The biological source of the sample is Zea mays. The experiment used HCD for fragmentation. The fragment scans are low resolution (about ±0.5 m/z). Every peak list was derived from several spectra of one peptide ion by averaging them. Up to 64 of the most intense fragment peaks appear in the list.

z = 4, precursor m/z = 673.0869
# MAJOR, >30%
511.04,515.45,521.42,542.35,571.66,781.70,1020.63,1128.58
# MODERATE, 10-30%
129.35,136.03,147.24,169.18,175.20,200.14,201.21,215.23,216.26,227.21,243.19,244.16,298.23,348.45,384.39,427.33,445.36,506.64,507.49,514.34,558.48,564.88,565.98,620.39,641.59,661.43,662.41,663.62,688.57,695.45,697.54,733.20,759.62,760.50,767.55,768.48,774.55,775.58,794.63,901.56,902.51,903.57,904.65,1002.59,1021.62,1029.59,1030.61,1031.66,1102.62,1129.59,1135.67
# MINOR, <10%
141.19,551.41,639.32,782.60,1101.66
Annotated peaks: 147.24 y1, 243.19 y2-NH3, 348.45 y6²⁺, 384.39 b6²⁺, 427.33 y4-H2O, 445.36 y4, 511.04 y9²⁺, 515.45 b8²⁺, 521.42 y14³⁺, 558.48 y5, 564.88 b9²⁺, 620.39 b5, 695.45 y6, 697.54 y12²⁺, 733.20 y13²⁺, 767.55 b6, 781.70 y14²⁺, 794.63 y7, 1002.59 y9-H2O, 1020.63 y9, 1021.62 y9 iso1, 1029.59 b8, 1030.61 b8 iso1, 1128.58 b9, 1129.59 b9 iso1, 1135.67 y10
Plausible peptides:
1. KPQEHFFDVPAEEDPEVHLGQLK	almost certain, 99%
Elemental formula: C122H181N31O38 | Theoretical neutral mass: 2688.3184 Da | Order taken from the database: K1-H5, F7-D8, P15-E16, G20-L22